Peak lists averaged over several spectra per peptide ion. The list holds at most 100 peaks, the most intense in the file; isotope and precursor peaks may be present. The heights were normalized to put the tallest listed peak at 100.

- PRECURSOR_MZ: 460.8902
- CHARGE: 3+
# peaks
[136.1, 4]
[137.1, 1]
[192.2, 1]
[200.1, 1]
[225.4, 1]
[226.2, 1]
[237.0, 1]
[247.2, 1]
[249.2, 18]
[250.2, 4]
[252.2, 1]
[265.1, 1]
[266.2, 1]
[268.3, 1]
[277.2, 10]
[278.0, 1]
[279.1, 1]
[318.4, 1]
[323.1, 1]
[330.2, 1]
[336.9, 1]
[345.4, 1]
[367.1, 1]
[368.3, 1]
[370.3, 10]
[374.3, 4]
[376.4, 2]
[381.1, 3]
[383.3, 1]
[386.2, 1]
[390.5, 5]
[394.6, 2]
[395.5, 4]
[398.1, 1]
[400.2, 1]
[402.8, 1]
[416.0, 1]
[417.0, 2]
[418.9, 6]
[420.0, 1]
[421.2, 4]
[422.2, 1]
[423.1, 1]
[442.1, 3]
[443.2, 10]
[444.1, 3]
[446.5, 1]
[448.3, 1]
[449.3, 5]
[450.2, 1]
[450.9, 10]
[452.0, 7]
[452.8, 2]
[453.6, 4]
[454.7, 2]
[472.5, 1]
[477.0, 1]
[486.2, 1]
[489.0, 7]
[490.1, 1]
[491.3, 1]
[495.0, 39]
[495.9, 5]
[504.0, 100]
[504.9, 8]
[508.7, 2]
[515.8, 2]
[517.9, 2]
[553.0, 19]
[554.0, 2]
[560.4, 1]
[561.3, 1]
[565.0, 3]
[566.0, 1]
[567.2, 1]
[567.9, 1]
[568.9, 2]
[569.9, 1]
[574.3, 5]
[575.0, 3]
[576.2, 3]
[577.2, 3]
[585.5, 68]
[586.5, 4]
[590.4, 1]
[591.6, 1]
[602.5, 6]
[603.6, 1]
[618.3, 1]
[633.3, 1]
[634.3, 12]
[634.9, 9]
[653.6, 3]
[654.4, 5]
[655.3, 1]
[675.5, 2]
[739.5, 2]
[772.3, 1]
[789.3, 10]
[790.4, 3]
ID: LYTS[Phospho]PHIDINK
Confidence: likely, 80%
Could also be: LYT[Phospho]SPHIDINK, long shot, 20%
The doubt is over which residue is modified.
Identified fragments (top candidate): 504.0 y9-98^2 or b8^2; 585.5 y10-98^2; 495.0 b8-18^2; 553.0 y9^2; 249.2 a2; 634.3 y10^2; 370.3 y6^2; 277.2 b2; 418.9 y7^2; 602.5 y5; 136.1 immonium Y; 374.3 y3; 739.5 y6; 568.9 b10-98^2; 603.6 y5 isotope

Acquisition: The analysed material came from Plasmodium falciparum. Fragmentation technique: CID. Fragments were measured at unit resolution, so match them within 0.5 m/z.